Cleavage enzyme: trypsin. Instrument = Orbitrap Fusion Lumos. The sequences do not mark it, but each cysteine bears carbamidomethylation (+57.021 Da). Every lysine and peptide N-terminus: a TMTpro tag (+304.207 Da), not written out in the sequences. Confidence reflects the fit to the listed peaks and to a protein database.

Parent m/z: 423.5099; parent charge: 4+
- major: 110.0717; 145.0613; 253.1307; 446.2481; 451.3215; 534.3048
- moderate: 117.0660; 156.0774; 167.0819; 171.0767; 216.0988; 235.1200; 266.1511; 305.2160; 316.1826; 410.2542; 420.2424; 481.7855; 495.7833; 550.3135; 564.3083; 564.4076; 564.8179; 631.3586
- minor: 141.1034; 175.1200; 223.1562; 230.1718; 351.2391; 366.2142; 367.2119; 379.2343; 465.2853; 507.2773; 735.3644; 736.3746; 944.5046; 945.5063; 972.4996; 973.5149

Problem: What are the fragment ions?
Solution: 451.3215 = y1, 564.4076 = y2, 351.2391 = y3++, 420.2424 = b1, 507.2773 = b2, 446.2481 = b5++, 495.7833 = b6++, 564.3083 = b7++, 110.0717 = H immonium, 305.2160 = cleaved tag

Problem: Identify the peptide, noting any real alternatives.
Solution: DSIRDVHIK (confidence 99%)

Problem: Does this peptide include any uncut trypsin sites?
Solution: 1, located after R4.

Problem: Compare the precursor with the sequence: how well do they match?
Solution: Theory gives m/z 423.5079; the error is then +4.8 ppm.

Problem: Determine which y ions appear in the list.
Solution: y1, y2 and y3.

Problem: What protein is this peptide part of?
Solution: 5'-nucleotidase domain-containing protein 3 (Nt5dc3, Q3UHB1), residues 250 to 258; number of other genes with the same peptide: 1.